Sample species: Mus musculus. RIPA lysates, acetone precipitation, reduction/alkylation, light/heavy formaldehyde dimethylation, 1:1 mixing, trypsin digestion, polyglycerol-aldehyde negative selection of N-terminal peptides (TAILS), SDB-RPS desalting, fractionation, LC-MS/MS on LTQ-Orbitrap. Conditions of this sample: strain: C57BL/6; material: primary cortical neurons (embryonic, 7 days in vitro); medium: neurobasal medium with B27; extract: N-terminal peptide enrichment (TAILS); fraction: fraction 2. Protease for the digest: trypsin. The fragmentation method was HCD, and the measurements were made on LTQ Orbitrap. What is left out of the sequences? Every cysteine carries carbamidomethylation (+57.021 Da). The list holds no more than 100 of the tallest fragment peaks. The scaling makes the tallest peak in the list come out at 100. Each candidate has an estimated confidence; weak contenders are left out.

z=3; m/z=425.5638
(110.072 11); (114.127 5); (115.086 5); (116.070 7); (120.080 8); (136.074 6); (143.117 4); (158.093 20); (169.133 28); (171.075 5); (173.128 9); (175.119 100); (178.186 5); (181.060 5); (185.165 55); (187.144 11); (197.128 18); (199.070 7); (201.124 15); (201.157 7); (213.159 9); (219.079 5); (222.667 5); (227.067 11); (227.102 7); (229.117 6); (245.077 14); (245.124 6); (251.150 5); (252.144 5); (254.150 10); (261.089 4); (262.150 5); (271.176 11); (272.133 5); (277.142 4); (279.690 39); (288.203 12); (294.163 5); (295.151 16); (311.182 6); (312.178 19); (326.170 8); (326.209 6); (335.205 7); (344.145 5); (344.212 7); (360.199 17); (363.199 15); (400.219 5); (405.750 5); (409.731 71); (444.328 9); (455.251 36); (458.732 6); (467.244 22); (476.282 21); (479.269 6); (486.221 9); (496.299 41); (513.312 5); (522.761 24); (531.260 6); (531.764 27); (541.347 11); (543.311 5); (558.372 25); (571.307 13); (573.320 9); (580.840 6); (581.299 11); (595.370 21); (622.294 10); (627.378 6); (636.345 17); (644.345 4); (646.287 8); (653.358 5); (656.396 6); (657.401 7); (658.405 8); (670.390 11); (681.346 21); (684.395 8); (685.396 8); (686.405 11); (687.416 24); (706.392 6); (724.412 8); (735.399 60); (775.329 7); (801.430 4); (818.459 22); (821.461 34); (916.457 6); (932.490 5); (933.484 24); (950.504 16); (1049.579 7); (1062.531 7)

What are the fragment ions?
y1 175.119
y2 288.203
y3 444.328
y3²⁺ 222.667
y4 558.372
y4²⁺ 279.690
y5 687.416
y5²⁺ 344.212
y6 818.459
y6²⁺ 409.731
y7 933.484
y7²⁺ 467.244
y8 1062.531
y8²⁺ 531.764
y9²⁺ 581.299
b2 213.159
y1-NH3 158.093
y2-NH3 271.176
y4-NH3 541.347
y5-NH3 670.390
y5-H2O²⁺ 335.205
y6-NH3 801.430
y7-NH3 916.457
y7-NH3²⁺ 458.732
y8-H2O²⁺ 522.761
a2 185.165
internal VE-CO 201.124
internal ED-H2O 227.067
internal VE 229.117
internal ED 245.077
internal ME 261.089
internal VED 344.145
internal ENK[Dimethyl] 400.219
internal MENK[Dimethyl] 531.260

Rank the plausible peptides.
#1 LVEDMENK[Dimethyl]IR	0.90

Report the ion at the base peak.
The annotation at m/z 175.119 is y1, which stands for the last residue (R), charge 1+.

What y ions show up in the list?
y1, y2, y3, y4, y5, y6, y7, y8 and y9.